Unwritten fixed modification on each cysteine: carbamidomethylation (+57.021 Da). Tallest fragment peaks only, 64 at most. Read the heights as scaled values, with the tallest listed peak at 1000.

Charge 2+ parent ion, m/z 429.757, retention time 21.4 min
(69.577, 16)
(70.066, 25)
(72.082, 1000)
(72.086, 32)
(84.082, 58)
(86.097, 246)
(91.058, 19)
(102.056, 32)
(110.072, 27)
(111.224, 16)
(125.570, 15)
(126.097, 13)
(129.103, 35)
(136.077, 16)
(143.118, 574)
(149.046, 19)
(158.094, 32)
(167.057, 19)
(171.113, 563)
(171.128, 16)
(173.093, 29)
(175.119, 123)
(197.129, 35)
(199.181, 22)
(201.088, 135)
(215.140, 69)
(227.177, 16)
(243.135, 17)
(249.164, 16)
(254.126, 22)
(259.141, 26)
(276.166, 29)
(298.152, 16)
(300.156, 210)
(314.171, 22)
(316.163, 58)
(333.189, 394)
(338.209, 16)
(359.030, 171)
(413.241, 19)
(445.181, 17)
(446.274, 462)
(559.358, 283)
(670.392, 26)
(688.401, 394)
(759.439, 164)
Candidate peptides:
* VAEILGTR, probability 99%
Modified residues: none; Chemical formula: C37H67N11O12; Calculated mass: 857.4971 Da; Cleavages seen: 7 of 7; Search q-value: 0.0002
Ions assigned:
(69.577, 16) unassigned
(70.066, 25) unassigned
(72.082, 1000) immonium V
(72.086, 32) unassigned
(84.082, 58) unassigned
(86.097, 246) immonium L/I
(91.058, 19) unassigned
(102.056, 32) immonium E
(110.072, 27) unassigned
(111.224, 16) unassigned
(125.570, 15) unassigned
(126.097, 13) unassigned
(129.103, 35) unassigned
(136.077, 16) unassigned
(143.118, 574) a2
(149.046, 19) unassigned
(158.094, 32) y1-NH3
(167.057, 19) unassigned
(171.113, 563) b2
(171.128, 16) unassigned
(173.093, 29) internal AE-CO
(175.119, 123) y1
(197.129, 35) unassigned
(199.181, 22) internal IL-CO
(201.088, 135) internal AE
(215.140, 69) internal EI-CO
(227.177, 16) internal IL
(243.135, 17) internal EI
(249.164, 16) unassigned
(254.126, 22) unassigned
(259.141, 26) y2-NH3
(276.166, 29) y2
(298.152, 16) unassigned
(300.156, 210) b3
(314.171, 22) internal AEI
(316.163, 58) y3-NH3
(333.189, 394) y3
(338.209, 16) unassigned
(359.030, 171) unassigned
(413.241, 19) b4
(445.181, 17) unassigned
(446.274, 462) y4
(559.358, 283) y5
(670.392, 26) y6-H2O
(688.401, 394) y6
(759.439, 164) y7

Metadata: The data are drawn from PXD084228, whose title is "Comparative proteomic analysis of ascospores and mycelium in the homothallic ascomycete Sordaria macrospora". The origin of the sample is Sordaria macrospora. Recorded for this sample: genotype: wild type; medium: SWG medium. The digestion used trypsin. Spectra were recorded on Q Exactive HF using HCD fragmentation.